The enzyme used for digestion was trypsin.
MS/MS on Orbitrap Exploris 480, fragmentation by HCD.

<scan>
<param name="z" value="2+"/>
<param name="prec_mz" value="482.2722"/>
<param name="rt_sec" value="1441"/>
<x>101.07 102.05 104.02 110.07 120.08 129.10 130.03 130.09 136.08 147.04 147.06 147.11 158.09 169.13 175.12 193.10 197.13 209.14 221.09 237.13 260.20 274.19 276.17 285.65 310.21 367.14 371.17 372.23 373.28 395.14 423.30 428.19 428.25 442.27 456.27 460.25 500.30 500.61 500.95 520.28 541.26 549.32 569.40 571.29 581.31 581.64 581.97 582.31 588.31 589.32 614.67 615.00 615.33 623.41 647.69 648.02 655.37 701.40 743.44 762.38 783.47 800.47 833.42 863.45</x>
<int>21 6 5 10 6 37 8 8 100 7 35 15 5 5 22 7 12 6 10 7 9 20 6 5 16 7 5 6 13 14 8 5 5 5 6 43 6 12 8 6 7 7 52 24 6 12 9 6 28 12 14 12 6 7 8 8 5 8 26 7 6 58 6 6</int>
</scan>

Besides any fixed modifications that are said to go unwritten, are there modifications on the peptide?
Yes. The peptide carries the following: propionamide on C3.

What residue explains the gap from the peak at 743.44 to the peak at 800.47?
The two peaks differ by 57.03; this matches glycine (G), residue mass 57.02.

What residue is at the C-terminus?
Residue: lysine (K).

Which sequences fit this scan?
YGC[+71.0371]PVLLK 90%

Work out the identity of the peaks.
| m/z | ion |
|---|---|
| 129.10 | y1-H2O |
| 130.09 | y1-NH3 |
| 136.08 | imm Y |
| 147.11 | y1 |
| 193.10 | a2 |
| 221.09 | b2 |
| 260.20 | y2 |
| 310.21 | internal PVL |
| 367.14 | a3 |
| 371.17 | internal C[+71.0371]PV |
| 372.23 | y6++ |
| 373.28 | y3 |
| 395.14 | b3 |
| 423.30 | internal PVLL |
| 428.19 | internal GC[+71.0371]PV |
| 569.40 | y5 |
| 743.44 | y6 |
| 800.47 | y7 |

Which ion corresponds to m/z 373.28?
The peak at m/z 373.28 is assigned to y3, which represents the last 3 residues (LLK), charge 1+.